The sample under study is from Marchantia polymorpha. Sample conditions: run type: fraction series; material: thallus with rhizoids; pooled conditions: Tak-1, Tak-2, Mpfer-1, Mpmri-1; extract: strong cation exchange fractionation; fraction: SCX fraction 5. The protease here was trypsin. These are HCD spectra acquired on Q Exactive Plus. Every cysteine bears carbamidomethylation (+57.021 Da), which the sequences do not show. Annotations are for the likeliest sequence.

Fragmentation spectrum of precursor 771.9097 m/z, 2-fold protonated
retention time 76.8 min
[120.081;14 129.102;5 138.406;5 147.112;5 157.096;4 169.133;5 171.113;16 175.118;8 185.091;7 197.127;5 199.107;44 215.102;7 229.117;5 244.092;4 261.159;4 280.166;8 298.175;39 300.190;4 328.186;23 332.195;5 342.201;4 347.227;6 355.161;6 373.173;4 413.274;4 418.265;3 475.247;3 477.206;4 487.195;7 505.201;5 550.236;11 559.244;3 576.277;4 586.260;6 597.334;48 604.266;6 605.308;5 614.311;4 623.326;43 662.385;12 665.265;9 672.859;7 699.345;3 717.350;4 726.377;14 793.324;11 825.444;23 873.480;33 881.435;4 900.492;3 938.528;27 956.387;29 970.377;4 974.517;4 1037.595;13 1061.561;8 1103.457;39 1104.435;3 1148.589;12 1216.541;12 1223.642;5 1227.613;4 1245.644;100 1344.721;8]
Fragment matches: 120.081 is imm F | 129.102 is y1-H2O | 147.112 is y1 | 157.096 is internal PS-CO | 169.133 is internal PV-CO | 171.113 is a2 | 185.091 is internal PS | 197.127 is internal PV | 199.107 is b2 | 280.166 is b3-H2O | 298.175 is b3 | 347.227 is y3 | 373.173 is internal PSST | 418.265 is y4 | 623.326 is y12^2+ | 662.385 is y6 | 672.859 is y13^2+ | 873.480 is y8 | 881.435 is b9 | 1061.561 is y10 | 1148.589 is y11 | 1245.644 is y12 | 1344.721 is y13
Candidate: TPVPSSTPNPFASIK (0.99)
PTMs: none
Precursor mass error: -2.7 ppm
Matched intensity: 50%
Cleavages seen: 9 of 14
Neutral mass: 1541.805 Da
Residues the ladder does not order: T1-P2, S6-T7, P8-N9, P10-F11, S13-I14